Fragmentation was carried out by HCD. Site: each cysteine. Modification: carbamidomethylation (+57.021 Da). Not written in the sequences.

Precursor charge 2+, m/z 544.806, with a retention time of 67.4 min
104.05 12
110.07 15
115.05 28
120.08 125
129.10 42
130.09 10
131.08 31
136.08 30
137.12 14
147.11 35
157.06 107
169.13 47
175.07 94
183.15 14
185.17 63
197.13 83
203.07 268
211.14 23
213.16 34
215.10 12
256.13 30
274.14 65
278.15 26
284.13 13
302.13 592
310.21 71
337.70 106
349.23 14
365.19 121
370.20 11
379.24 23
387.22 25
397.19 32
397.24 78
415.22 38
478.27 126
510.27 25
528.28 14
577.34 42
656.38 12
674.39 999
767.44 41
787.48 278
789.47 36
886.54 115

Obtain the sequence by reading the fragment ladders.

The precursor m/z of 544.806 at charge 2+ translates to a neutral mass of 1087.597 Da.

y series (read from the C-terminus; start 19.018, water plus a proton):
y1 147.11: +128.09 = K
y2 278.15: +131.04 = M
y3 365.19: +87.04 = S
y4 478.27: +113.08 = L/I
y5 577.34: +99.07 = V
y6 674.39: +97.05 = P
y7 787.48: +113.09 = L/I
y8 886.54: +99.06 = V
From the final y ion to the whole peptide (MH+): 202.06 = a gap that may be A + M, or D + S (this step gives no order)

b ions read from the N-terminal end; the starting point is a proton (1.007):
b2 203.07: +202.06 = a gap that may be A + M, or D + S (this step gives no order)
b3 302.13: +99.06 = V
b4 415.22: +113.09 = L/I

Partial sequence: (202.06 Da)VLPVLSMK. Leu and Ile weigh the same, so both are written L.

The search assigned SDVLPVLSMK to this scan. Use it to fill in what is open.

202.06 = SD (calculated 202.059)
Whole peptide: calculated 1087.595 Da, measured 1087.597.

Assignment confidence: secure, 99%
Interpreted peaks: M immonium (104.05); y1-H2O (129.10); y1-NH3 (130.09); y1 (147.11); int. PV-CO (169.13); a2 (175.07); int. LP-CO (183.15); int. VL-CO (185.17); int. PV (197.13); b2 (203.07); int. LP (211.14); int. VL (213.16); int. DV (215.10); a3 (274.14); y2 (278.15); b3-H2O (284.13); b3 (302.13); int. VLP (310.21); y6++ (337.70); y3 (365.19); a4 (387.22); int. PVLS (397.24); b4 (415.22); y4 (478.27); int. PVLSM (528.28); y5 (577.34); y6-H2O (656.38); y6 (674.39); y7 (787.48); y8 (886.54)